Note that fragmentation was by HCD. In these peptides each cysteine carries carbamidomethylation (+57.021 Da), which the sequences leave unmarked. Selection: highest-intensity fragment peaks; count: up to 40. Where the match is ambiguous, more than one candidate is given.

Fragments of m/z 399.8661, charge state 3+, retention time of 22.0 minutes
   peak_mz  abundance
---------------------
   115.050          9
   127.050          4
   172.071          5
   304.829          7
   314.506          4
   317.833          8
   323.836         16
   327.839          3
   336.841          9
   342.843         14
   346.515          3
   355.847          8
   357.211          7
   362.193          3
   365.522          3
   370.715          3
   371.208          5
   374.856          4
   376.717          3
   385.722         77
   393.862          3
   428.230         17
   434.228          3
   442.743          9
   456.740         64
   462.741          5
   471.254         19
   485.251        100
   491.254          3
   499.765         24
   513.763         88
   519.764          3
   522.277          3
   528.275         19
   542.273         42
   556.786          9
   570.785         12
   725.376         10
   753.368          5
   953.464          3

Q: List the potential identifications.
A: GGGGGGGGGRGPQAR (very strong)

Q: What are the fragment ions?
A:
  115.050 b2+
  172.071 b3+
  342.843 y12+++
  371.208 y7++
  393.862 precursor-H2O+++
  428.230 y9++
  456.740 y10++
  485.251 y11++
  513.763 y12++
  542.273 y13++
  570.785 y14++